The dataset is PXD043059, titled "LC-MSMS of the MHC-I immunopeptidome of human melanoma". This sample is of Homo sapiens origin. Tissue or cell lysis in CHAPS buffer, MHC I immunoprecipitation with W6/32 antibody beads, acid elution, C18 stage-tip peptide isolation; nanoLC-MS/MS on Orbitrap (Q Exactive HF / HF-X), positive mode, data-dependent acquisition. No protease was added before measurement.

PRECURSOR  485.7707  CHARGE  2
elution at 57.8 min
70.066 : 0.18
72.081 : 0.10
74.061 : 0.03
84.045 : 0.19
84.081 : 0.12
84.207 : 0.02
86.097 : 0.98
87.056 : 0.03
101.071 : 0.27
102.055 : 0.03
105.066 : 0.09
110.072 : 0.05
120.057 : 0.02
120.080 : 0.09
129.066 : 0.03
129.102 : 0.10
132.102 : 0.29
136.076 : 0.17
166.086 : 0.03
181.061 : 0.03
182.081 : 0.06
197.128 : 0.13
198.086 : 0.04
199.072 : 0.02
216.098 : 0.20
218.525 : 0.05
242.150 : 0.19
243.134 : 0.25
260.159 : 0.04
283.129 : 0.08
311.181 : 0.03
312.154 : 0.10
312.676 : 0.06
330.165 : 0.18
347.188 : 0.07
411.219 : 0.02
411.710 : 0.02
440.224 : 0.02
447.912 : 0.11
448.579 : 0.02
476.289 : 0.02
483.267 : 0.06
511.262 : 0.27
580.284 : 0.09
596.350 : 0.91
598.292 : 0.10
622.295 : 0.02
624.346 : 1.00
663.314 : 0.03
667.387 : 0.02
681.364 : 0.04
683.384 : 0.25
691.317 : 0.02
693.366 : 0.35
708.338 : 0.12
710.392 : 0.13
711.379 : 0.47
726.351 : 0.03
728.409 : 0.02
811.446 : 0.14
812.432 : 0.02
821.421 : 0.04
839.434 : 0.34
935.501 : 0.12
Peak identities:
m/z 132.102: y1+ +L
m/z 260.159: y2+ +Q
m/z 347.188: y3+ +S
m/z 311.181: b3+ +GPR
m/z 440.224: b4+ +E
m/z 511.262: b5+ +A
m/z 624.346: b6+ +L
m/z 312.676: b6++
m/z 711.379: b7+ +S
m/z 839.434: b8+ +Q
m/z 242.150: y2-H2O+
m/z 243.134: y2-NH3+
m/z 330.165: y3-NH3+
m/z 693.366: b7-H2O+
m/z 821.421: b8-H2O+
m/z 411.219: b8-H2O++
m/z 411.710: b8-NH3++
m/z 483.267: a5+
m/z 596.350: a6+
m/z 683.384: a7+
m/z 811.446: a8+
m/z 198.086: int(SQ-H2O)
m/z 216.098: int(SQ)
m/z 70.066: P immonium
m/z 84.045: E-H2O immonium
m/z 86.097: L/I immonium
m/z 101.071: Q immonium
m/z 102.055: E immonium
Likeliest peptide: GPREALSQL [near certain, 99%]
Calculated mass: 969.5243 Da | Share of listed intensity explained: 75% | Cleavages seen: 6 of 8 | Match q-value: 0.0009 | Order not shown by the fragments: G1-R3